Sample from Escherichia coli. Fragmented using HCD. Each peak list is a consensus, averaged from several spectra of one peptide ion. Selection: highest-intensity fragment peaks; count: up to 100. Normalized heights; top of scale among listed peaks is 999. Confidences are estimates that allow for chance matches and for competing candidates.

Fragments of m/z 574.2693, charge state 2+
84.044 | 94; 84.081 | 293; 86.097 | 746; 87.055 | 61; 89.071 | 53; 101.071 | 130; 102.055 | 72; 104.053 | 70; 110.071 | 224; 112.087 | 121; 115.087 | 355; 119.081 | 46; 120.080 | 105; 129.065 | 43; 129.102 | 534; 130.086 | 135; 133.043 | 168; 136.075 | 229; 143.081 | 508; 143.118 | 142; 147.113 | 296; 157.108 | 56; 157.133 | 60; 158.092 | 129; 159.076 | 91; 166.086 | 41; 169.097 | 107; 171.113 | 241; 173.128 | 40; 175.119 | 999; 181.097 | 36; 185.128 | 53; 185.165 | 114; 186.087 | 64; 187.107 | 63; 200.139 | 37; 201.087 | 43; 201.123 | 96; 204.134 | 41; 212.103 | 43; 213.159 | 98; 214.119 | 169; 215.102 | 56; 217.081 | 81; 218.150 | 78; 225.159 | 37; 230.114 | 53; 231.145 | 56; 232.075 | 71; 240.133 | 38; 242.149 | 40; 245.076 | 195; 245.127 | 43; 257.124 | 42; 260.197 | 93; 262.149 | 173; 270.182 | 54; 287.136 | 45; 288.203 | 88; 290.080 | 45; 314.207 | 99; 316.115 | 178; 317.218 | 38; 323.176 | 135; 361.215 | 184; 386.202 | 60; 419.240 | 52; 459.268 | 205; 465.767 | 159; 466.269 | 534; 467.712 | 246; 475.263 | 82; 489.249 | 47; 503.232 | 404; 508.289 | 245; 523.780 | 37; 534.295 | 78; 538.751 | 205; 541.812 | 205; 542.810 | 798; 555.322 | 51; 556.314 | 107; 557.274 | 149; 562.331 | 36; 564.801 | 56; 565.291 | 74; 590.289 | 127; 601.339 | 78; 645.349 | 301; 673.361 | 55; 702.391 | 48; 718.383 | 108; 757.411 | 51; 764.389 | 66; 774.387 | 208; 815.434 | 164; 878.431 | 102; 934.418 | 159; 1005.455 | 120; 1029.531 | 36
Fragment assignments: 175.119 (y1), 262.149 (y2), 361.215 (y3), 508.289 (y4), 645.349 (y5), 323.176 (y5^2), 774.387 (y6), 934.418 (y7), 467.712 (y7^2), 1005.455 (y8), 503.232 (y8^2), 538.751 (y9^2), 143.081 (b2), 214.119 (b3), 157.108 (y1-H2O), 158.092 (y1-NH3), 245.127 (y2-NH3), 115.087 (a2), 84.044 (E-H2O immonium), 102.055 (E immonium), 110.071 (H immonium), 112.087 (R-NH3 immonium), 120.080 (F immonium), 133.043 (C(cam) immonium)
Proposed sequence: AAAC[+57.0215]EHFVSR [confident, 99%]
PTMs: carbamidomethylation on C4 | Molecular formula: C48H74N16O15S | Calculated monoisotopic mass: 1146.5240 Da | Matched intensity: 38% | Bonds covered: 9 of 9 | From protein: Succinylornithine transaminase (astC, P77581)